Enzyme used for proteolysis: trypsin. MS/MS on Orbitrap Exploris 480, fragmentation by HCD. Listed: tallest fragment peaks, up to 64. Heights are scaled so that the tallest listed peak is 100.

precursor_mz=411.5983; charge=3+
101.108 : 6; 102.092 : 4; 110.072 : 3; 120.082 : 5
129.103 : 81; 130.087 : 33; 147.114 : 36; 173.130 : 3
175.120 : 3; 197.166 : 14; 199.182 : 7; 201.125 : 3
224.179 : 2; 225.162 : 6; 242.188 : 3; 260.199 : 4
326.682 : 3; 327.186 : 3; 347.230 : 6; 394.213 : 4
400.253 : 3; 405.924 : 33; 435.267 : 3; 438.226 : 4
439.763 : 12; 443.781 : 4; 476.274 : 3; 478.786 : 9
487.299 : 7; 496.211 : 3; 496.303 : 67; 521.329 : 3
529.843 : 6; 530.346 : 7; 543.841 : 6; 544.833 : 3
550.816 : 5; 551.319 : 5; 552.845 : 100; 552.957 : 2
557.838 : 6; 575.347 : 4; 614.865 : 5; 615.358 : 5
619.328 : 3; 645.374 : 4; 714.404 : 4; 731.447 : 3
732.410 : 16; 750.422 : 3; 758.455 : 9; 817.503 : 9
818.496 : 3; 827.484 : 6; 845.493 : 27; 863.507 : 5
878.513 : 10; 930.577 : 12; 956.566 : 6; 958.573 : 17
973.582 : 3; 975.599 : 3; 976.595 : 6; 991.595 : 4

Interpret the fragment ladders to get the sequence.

The 3+ precursor ion, m/z 411.5983, has neutral mass 1231.773 Da.

From a start of water plus a proton (19.018), the y ions read from the C-terminal end:
y1 147.114: +128.096 = K
y2 260.199: +113.085 = L/I
y3 347.230: +87.031 = S
y4 476.274: +129.044 = E
y5 575.347: +99.073 = V
y6 731.447: +156.100 = R
y7 878.513: +147.066 = F
y8 991.595: +113.082 = L/I
Taking the last y ion from MH+ leaves 241.19 = a gap that fits K + L/I (order open)

Here is the b series, read from the N-terminus and starting from a proton (1.007):
b2 242.188: +241.181 = a gap that fits K + L/I (order open)
b? 973.582: +731.394 = residues not identified by this step
Last b ion to MH+ minus water: 241.19 = a gap that fits K + L/I (order open)

Result: {241.181}LFRVESLK, incomplete where a mass is shown. I and L are not distinguished.

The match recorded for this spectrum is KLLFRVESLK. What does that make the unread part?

KL weighs 241.179, for the gap of 241.181.
Peptide mass: 1231.765 Da (calculated).

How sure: secure, 99%
Marked peaks:
y9^2+: 552.85
y1-H2O: 129.10
y8^2+: 496.30
y1: 147.11
precursor-NH3^3+: 405.92
y1-NH3: 130.09
y7^2+: 439.76
y7: 878.51
b8-NH3^2+: 478.79
int LLFR: 530.35
b8^2+: 487.30
b2-NH3: 225.16
b9^2+: 543.84
a1: 101.11
y3: 347.23
b8-NH3: 956.57
imm F: 120.08
y8: 991.60
y2: 260.20
y5: 575.35
b7^2+: 443.78
b8: 973.58
b2: 242.19
int SL: 201.13
y4: 476.27
int SL-CO: 173.13
y6: 731.45
b7-NH3^2+: 435.27
b2-H2O: 224.18